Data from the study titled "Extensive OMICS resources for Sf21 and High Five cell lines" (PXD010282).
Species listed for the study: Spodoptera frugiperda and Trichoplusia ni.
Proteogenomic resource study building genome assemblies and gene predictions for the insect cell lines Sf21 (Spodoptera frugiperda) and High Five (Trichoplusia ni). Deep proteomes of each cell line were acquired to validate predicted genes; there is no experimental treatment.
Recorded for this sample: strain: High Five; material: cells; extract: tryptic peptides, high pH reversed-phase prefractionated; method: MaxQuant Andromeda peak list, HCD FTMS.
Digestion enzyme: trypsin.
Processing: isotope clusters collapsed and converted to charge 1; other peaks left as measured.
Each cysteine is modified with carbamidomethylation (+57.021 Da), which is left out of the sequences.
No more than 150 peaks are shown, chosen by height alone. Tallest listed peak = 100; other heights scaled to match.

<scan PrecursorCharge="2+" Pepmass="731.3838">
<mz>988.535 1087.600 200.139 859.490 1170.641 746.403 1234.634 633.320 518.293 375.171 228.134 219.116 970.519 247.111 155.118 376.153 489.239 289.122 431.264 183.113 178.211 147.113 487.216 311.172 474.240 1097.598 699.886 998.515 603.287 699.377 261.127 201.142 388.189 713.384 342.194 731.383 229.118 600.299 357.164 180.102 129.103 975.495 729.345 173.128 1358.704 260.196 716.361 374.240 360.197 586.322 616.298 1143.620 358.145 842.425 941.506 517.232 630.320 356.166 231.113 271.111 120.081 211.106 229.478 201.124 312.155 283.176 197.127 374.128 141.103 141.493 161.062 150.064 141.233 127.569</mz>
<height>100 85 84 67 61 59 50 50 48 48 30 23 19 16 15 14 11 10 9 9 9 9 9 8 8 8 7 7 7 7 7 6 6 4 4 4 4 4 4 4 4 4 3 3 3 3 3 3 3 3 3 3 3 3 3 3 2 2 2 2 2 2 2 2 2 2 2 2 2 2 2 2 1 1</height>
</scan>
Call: NIM(+15.99)VELLDSGNIK
P(correct): 0.99
Elemental formula: C62H108N16O22S
Calculated monoisotopic mass: 1460.7545 Da
Intensity explained: 84%
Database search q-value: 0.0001
Species: Trichoplusia ni
Order not shown by the fragments: N1-I2
Fragment ions:
mz,ion
129.103,y1-18
147.113,y1
200.139,a2
201.124,int(VE-28)
201.142,a2 M+1
211.106,b2-17
219.116,int(M(+15.99)V-28)
228.134,b2
229.118,int(VE)
247.111,int(M(+15.99)V)
260.196,y2
261.127,int(IM(+15.99))
311.172,b3-64
357.164,b3-18
358.145,b3-17
360.197,int(IM(+15.99)V)
374.128,int(DSGN)
374.240,y3
375.171,b3
376.153,int(M(+15.99)VE)
431.264,y4
474.240,b4
489.239,int(IM(+15.99)VE)
518.293,y5
603.287,b5
616.298,y6-17
633.320,y6
716.361,b6
731.383,precursor^2+
746.403,y7
859.490,y8
970.519,y9-18
988.535,y9
1087.600,y10
1170.641,y11-64
1234.634,y11